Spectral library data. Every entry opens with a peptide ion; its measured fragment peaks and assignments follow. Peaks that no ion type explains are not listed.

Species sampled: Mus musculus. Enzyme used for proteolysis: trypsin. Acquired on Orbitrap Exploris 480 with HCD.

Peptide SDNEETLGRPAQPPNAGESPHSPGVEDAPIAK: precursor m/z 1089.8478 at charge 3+
```text
129.102	27.4 = y1-H2O
130.086	13.6 = y1-NH3
147.112	27.1 = y1
200.139	9.6 = y2-H2O
218.150	54.4 = y2
235.118	21.8 = internal PH
282.180	12.2 = internal API
428.286	52.6 = y4
498.218	8.7 = internal PGVED
499.323	59.1 = y5
566.255	10.8 = internal PPNAGE
569.254	8.4 = internal PGVEDA
610.815	10.1 = y12++
659.342	20.1 = y13++
698.331	7.9 = b13++
702.855	8.2 = y14++
831.406	8.9 = y17++
976.976	9.9 = y20-NH3++
985.481	58.3 = y20++
996.534	80.5 = y10
1002.447	31.5 = b9
1022.502	7.8 = y30+++
1083.859	12.1 = prec-H2O+++
1093.002	19.9 = b21++
1127.512	10.3 = b22-H2O++
1133.556	10.6 = y23++
1136.514	27.4 = b22++
1170.537	14.0 = b11
1220.630	9.9 = y12
1240.117	8.8 = y25++
1270.598	16.6 = a12
1298.595	100.0 = b12
1317.676	17.7 = y13
1385.125	33.5 = b27++
1420.645	38.0 = b28++
1525.698	8.4 = b30++
1863.854	7.8 = b18
1950.874	8.4 = b19
```
ID confidence: fairly high

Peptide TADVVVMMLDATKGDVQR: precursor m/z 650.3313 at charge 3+
```text
145.097	97.8 = a2
171.149	15.5 = internal VV-CO
173.092	52.6 = b2
175.119	16.1 = y1
187.108	29.1 = internal DV-CO
199.144	26.9 = internal VV
203.120	12.6 = internal VM-CO
215.102	28.0 = internal DV
231.116	19.4 = internal VM
235.094	9.6 = internal MM-CO
263.088	14.5 = internal MM
270.108	6.5 = b3-H2O
286.140	9.2 = internal ADV
288.118	100.0 = b3
314.171	29.3 = internal DVV
330.184	15.2 = internal VVM
359.193	20.4 = a4
362.155	10.5 = internal VMM
387.187	22.8 = b4
402.245	27.1 = y3
413.239	15.4 = internal DVVV
437.741	7.9 = y8++
486.253	10.4 = b5
491.201	5.0 = internal MMLD
495.251	10.4 = y9++
551.795	17.5 = y10++
574.294	35.2 = y5
617.316	34.9 = y11++
682.834	40.5 = y12++
702.387	21.9 = y6
732.370	30.6 = y13++
781.903	20.5 = y14++
803.436	29.5 = y7
874.471	41.6 = y8
888.953	6.6 = y16++
989.500	70.0 = y9
1102.583	47.3 = y10
1233.626	36.4 = y11
1364.670	29.5 = y12
1463.733	11.4 = y13
```
ID confidence: high